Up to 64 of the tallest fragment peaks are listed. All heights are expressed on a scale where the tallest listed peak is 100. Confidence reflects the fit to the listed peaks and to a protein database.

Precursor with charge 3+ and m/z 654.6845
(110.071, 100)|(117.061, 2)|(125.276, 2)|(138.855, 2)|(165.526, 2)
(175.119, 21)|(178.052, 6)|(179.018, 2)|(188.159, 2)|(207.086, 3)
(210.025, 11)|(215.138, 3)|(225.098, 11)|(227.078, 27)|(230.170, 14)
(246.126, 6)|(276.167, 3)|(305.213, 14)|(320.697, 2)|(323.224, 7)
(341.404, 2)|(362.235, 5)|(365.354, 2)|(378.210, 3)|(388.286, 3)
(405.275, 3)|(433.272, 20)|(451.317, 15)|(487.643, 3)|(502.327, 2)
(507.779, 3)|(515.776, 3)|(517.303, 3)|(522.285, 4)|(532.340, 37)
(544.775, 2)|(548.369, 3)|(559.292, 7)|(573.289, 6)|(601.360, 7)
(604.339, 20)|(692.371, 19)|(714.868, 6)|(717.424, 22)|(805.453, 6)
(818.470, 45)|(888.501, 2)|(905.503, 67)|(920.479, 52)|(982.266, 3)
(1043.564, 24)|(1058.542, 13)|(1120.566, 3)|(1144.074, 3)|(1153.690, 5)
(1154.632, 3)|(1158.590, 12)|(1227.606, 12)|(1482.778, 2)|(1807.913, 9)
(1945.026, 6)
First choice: (+304.21)-GAVC(+57.02)IDHSTISAVATR
How sure: very strong
Mods: a TMTpro tag on the N-terminus and carbamidomethylation on C4
Precursor error: -0.4 ppm
Cleavages seen: 13 of 15
Residues whose order the peaks leave open: A12-A14
Annotation: imm. H (110.071), y(1)+ (175.119), int. HS-H2O (207.086), int. TI (215.138), int. HS (225.098), y(2)+ (276.167), whole tag (305.213), b(1)+ (362.235), a(2)+ (405.275), b(2)+ (433.272), y(5)+ (517.303), b(3)+ (532.340), y(6)+ (604.339), b(4)+ (692.371), y(7)+ (717.424), b(5)+ (805.453), y(8)+ (818.470), y(9)+ (905.503), b(6)+ (920.479), b(9)-H2O+ (1227.606)

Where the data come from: Proteolysis was carried out with trypsin. Tandem mass spectra were obtained on Orbitrap Exploris 480. These are deconvoluted peaks, so an ion of higher charge, the precursor included, can appear at its 1+ m/z.